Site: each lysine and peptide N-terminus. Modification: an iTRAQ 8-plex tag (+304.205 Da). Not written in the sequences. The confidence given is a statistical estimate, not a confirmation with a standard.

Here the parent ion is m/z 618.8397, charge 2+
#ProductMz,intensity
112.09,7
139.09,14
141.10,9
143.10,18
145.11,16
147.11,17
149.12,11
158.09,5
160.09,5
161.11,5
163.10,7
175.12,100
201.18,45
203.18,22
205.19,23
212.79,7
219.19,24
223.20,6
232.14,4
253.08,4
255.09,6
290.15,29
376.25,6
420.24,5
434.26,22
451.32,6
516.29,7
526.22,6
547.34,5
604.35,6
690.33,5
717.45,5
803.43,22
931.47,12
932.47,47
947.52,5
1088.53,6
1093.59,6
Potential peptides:
- ELGLTEDR [very strong, 99%]
Modifications: only the fixed ones
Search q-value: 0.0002
Precursor neutral mass: 1235.665 Da
Order taken from the database: T5-E6
Fragment assignments:
imm R-NH3	112.09
y1-NH3+	158.09
y1+	175.12
y2+	290.15
b1+	434.26
b2+	547.34
b3+	604.35
y6+	690.33
b4+	717.45
y7+	803.43
b6+	947.52

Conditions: In terms of species, the sample is from Acanthochromis polyacanthus. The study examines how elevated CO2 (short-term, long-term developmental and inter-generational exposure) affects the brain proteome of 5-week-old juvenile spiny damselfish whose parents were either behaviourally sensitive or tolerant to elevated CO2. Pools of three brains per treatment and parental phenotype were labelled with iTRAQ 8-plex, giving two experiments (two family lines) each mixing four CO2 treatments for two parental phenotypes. Sample conditions: material: whole brain; time: juvenile, 5 weeks old; extract: protein, tryptic peptides, SCX fractionated; mixed channels: control and elevated CO2 (short-term, long-term, inter-generational) for sensitive and tolerant parental phenotypes. Proteolytic enzyme: trypsin. Source instrument: Q Exactive HF.